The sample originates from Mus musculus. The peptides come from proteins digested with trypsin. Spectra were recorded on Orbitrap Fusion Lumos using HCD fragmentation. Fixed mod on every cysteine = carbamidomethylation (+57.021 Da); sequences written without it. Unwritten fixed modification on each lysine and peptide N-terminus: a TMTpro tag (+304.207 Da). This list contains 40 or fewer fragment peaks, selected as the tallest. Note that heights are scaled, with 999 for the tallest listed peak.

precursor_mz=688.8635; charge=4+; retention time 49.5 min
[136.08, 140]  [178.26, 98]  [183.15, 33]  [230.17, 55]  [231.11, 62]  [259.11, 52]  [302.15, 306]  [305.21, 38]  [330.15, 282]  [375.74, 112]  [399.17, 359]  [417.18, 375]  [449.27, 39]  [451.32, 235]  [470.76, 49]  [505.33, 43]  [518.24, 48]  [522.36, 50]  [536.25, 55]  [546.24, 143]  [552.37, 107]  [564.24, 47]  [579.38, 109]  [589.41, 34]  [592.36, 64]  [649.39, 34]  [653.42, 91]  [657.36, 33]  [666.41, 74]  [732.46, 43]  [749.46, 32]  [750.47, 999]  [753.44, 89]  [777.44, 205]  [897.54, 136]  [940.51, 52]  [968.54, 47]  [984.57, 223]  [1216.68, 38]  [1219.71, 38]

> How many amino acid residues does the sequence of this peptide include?
The peptide has 22 residues.

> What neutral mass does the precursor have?
2751.425 Da; that is (m/z − 1.00728) times 4.

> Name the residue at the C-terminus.
It is lysine (K).

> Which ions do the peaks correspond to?
y(1)+ +K 451.32
y(2)+ +A 522.36
y(3)+ +G 579.38
y(4)+ +S 666.41
y(5)+ +S 753.44
y(8)+ +GSA 968.54
b(2)+ +SL 505.33
b(3)+ +S 592.36
b(4)+ +G 649.39
b(5)+ +Q 777.44
b(6)+ +Y 940.51
imm Y 136.08
whole tag 305.21

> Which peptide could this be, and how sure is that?
SLSGQYSCTATNPIGSASSGAK
Confidence in the match: probable

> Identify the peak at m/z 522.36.
m/z 522.36 corresponds to y(2)+, i.e. the last 2 residues (AK), charge 1+.

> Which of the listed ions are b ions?
b2, b3, b4, b5 and b6.

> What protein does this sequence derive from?
Titin (Ttn, A2ASS6), residues 9010 to 9031.